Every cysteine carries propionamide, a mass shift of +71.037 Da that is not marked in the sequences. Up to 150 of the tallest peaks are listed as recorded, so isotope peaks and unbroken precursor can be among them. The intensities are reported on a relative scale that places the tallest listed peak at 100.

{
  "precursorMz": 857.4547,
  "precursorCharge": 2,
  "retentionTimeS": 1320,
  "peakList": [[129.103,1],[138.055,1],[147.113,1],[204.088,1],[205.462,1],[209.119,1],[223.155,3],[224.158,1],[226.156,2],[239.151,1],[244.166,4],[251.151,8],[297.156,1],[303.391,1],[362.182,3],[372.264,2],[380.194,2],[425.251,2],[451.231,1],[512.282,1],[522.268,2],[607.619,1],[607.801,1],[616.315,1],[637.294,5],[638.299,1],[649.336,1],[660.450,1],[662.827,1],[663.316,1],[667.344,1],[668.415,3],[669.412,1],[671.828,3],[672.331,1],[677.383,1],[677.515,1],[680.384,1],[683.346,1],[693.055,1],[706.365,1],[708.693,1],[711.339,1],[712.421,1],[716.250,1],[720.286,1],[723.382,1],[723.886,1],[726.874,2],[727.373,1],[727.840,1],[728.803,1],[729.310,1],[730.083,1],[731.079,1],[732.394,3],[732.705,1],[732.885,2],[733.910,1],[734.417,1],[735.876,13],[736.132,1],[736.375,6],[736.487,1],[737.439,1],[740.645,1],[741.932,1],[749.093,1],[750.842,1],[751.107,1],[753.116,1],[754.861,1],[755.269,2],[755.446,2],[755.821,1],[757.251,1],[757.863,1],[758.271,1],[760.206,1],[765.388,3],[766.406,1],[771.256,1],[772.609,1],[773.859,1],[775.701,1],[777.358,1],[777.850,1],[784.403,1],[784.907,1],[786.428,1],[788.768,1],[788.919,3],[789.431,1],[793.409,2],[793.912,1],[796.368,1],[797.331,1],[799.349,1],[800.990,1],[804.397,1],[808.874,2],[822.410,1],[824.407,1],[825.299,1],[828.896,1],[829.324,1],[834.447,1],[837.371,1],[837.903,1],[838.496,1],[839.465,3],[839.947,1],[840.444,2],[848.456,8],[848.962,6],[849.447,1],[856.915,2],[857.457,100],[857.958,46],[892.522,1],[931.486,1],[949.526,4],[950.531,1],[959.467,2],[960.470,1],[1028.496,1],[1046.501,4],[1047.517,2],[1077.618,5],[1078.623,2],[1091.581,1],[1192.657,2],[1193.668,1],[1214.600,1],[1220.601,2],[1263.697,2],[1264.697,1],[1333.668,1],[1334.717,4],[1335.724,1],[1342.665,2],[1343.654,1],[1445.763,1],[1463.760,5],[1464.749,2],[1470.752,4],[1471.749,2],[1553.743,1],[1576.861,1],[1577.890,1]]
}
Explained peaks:
147.113  y1 +K
244.166  y2 +P
372.264  y3 +K
668.415  y6 +PAQ
755.446  y7 +S
949.526  y9 +GH
1077.618  y10 +K
1192.657  y11 +D
1263.697  y12 +A
1334.717  y13 +A
1463.760  y14 +E
732.394  y14^2+
1576.861  y15 +L
788.919  y15^2+
251.151  b2 +HL
380.194  b3 +E
451.231  b4 +A
522.268  b5 +A
637.294  b6 +D
765.388  b7 +K
822.410  b8 +G
959.467  b9 +H
1046.501  b10 +S
1214.600  b12 +PA
607.801  b12^2+
1342.665  b13 +Q
671.828  b13^2+
1470.752  b14 +K
735.876  b14^2+
784.403  b15^2+ +P
129.103  y1-H2O
226.156  y2-H2O
737.439  y7-H2O
1445.763  y14-H2O
723.382  y14-H2O^2+
362.182  b3-H2O
804.397  b8-H2O
1028.496  b10-H2O
662.827  b13-H2O^2+
663.316  b13-NH3^2+
726.874  b14-H2O^2+
223.155  a2
848.456  precursor-H2O^2+
857.457  precursor^2+
297.156  internal PAQ
425.251  internal PAQK
224.158  a2 iso1
638.299  b6 iso1
672.331  b13^2+ iso1
723.886  y14-H2O^2+ iso1
727.373  b14-H2O^2+ iso1
736.375  b14^2+ iso1
784.907  b15^2+ iso1
848.962  precursor-H2O^2+ iso1
857.958  precursor^2+ iso1
950.531  y9 iso1
960.470  b9 iso1
1078.623  y10 iso1
1193.668  y11 iso1
1264.697  y12 iso1
1335.724  y13 iso1
1471.749  b14 iso1
First choice: HLEAADKGHSPAQKPK
Match confidence: secure
Modifications: none | Chemical formula: C74H120N24O23 | Mass error: -0.6 ppm | Cleavages seen: 14 of 15 | Stretches of unproven order: P11-A12

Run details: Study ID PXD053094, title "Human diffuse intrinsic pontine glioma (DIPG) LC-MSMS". Sample origin: Homo sapiens. Experimental condition: material: anti-Flag immunoprecipitate from whole-cell lysate; extract: Flag affinity pull-down, SDS-PAGE gel bands. Proteins were subjected to digestion with trypsin. Instrument and fragmentation method: Q Exactive HF, HCD.